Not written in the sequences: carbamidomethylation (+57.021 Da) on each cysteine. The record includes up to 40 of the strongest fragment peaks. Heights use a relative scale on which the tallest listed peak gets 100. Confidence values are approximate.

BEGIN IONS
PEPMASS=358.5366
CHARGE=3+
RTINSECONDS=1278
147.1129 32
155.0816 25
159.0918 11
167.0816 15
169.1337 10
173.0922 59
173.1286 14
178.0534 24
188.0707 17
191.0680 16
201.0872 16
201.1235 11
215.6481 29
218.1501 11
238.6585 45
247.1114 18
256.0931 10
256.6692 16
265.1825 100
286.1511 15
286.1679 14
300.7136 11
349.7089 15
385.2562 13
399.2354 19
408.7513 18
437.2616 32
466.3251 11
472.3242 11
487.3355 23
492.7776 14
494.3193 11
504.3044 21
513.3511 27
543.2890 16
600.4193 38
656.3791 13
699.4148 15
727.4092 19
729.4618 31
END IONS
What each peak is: {"y1": 147.1129, "y2": 218.1501, "y4": 487.3355, "y5": 600.4193, "y5++": 300.7136, "y6": 729.4618, "y7++": 408.7513, "y8++": 437.2616, "b2": 201.0872, "y2-NH3": 201.1235, "y9-H2O++": 492.7776, "a2": 173.0922, "internal EIR": 399.2354}
Top hit: AEGSEIRLAK
Probability correct: 99%
Formula: C45H80N14O16
Calculated mass: 1072.5877 Da
Error: +0.3 ppm
Matched intensity: 36%
Order taken from the database: A1-E2, R7-L8

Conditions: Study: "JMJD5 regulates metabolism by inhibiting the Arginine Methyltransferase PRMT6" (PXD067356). Organisms in this study: Homo sapiens and Mus musculus. The sample: genotype: JMJD5 catalytically dead mutant. The protease used was trypsin. Mass spectrometer Orbitrap Fusion Lumos, fragmentation HCD.